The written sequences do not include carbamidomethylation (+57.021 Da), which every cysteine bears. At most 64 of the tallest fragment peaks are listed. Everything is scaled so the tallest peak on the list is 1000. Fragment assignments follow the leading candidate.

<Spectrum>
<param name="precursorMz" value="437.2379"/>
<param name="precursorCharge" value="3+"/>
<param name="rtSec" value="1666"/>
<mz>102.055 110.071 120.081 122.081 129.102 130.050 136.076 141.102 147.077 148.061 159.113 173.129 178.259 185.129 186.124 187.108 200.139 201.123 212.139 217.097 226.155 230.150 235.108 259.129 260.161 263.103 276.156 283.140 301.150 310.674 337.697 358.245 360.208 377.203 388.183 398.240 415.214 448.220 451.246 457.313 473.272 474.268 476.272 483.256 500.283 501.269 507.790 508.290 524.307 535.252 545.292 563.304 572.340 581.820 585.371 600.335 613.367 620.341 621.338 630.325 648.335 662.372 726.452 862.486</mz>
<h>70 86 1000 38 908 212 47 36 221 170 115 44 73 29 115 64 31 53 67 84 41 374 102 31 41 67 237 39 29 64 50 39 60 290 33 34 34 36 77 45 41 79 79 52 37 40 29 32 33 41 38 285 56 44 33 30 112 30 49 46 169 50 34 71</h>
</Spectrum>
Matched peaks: 148.061 y1; 276.156 y2; 377.203 y3; 476.272 y4; 563.304 y5; 662.372 y6; 862.486 y8; 524.307 y10²⁺; 263.103 b2; 448.220 b4; 535.252 b5; 648.335 b6; 130.050 y1-H2O; 259.129 y2-NH3; 545.292 y5-H2O; 630.325 b6-H2O; 235.108 a2; 620.341 a6; 159.113 internal VS-CO; 173.129 internal SL-CO; 186.124 internal GK; 187.108 internal VS; 201.123 internal SL; 212.139 internal TK-H2O; 230.150 internal TK; 301.150 internal DGK; 388.183 internal DGKS; 102.055 imm E; 120.081 imm F
Leading candidate: FDGKSLVSVTKE
Est. probability: 99%
Precursor mass error: -0.5 ppm | Cleavages seen: 9 of 11 | Measured neutral mass: 1308.692 Da | Order not shown by the fragments: F1-D2, G3-K4

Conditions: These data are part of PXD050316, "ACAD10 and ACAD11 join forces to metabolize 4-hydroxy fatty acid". Biological source: Homo sapiens. Conditions of this sample: material: cell lysate affinity pull-down; extract: anti-HA pull-down. Digestion of the proteins employed Glu-C. The instrument was Orbitrap Fusion Lumos, and the fragmentation method was HCD.